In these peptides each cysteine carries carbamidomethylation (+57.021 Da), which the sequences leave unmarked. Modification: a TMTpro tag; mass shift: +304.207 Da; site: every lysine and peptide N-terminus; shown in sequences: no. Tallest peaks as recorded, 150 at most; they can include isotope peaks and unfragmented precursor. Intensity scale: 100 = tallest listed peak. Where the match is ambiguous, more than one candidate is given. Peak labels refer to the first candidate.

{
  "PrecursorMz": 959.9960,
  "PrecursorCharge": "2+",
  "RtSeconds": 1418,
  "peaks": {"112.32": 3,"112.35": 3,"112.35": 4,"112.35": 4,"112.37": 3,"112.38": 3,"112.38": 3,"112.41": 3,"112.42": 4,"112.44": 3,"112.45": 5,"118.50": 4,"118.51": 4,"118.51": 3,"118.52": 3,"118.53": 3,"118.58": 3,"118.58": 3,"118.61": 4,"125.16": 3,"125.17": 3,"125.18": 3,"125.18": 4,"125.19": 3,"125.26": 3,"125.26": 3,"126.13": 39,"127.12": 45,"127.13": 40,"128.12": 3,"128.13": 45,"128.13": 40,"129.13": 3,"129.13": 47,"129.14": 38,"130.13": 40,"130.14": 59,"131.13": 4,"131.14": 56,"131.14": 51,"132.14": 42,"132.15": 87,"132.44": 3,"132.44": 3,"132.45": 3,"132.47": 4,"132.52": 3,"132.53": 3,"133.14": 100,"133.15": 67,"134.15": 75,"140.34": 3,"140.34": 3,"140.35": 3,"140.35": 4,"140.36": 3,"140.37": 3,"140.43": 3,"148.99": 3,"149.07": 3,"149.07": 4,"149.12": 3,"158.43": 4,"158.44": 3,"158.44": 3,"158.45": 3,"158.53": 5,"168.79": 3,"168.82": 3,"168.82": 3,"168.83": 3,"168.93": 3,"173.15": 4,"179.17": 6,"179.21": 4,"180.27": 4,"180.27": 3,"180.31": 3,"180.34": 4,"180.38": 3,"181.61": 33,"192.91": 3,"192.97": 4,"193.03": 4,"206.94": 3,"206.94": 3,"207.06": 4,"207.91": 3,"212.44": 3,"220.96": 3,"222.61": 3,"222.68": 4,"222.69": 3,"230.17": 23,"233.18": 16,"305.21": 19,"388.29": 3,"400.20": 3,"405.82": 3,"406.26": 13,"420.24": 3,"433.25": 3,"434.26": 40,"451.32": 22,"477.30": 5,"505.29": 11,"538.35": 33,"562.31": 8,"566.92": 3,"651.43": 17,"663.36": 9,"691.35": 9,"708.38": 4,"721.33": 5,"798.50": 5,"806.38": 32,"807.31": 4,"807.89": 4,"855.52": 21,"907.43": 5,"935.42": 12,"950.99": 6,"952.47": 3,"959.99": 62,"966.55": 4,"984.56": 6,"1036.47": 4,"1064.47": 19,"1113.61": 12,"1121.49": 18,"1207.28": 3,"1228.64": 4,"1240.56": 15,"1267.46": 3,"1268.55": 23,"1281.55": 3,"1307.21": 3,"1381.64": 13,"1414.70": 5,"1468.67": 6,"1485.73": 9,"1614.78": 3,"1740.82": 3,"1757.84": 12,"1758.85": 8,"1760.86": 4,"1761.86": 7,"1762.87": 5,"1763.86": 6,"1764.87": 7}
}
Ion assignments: 451.32 -> y1; 538.35 -> y2; 651.43 -> y3; 798.50 -> y4; 855.52 -> y5; 984.56 -> y6; 1113.61 -> y7; 1228.64 -> y8; 1414.70 -> y10; 1485.73 -> y11; 434.26 -> b1; 505.29 -> b2; 562.31 -> b3; 691.35 -> b4; 806.38 -> b5; 935.42 -> b6; 1064.47 -> b7; 1121.49 -> b8; 1268.55 -> b9; 1381.64 -> b10; 1468.67 -> b11; 966.55 -> y6-18; 406.26 -> a1; 477.30 -> a2; 663.36 -> a4; 907.43 -> a6; 1036.47 -> a7; 1240.56 -> a9; 950.99 -> precursor-18^2; 959.99 -> precursor^2; 305.21 -> cleaved tag; 126.13 -> tag reporter; 127.12 -> tag reporter; 127.13 -> tag reporter; 128.12 -> tag reporter; 128.13 -> tag reporter; 128.13 -> tag reporter; 129.13 -> tag reporter; 129.13 -> tag reporter; 129.14 -> tag reporter; 130.13 -> tag reporter; 130.14 -> tag reporter; 131.13 -> tag reporter; 131.14 -> tag reporter; 131.14 -> tag reporter; 132.14 -> tag reporter; 132.15 -> tag reporter; 133.14 -> tag reporter; 133.15 -> tag reporter; 134.15 -> tag reporter
Hits:
1. EAGEDEEGFLSK | firm
Modified residues: only the fixed ones
Formula: C71[13C]14H133N15[15N]4O30
Calculated mass: 1917.9817 Da
Precursor mass error: -2.2 ppm
Matched intensity: 76%
Protein match: DnaJ homolog subfamily A member 3, mitochondrial (DNAJA3, Q96EY1)
Protein positions: 462-473
Protein's organism: Homo sapiens
Precursor neutral mass: 1917.977 Da

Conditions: The sample was prepared from Homo sapiens. Sample details: material: Merkel cell carcinoma cells. The protease here was trypsin. The mass spectrometer used was Orbitrap Eclipse, with HCD as the fragmentation method.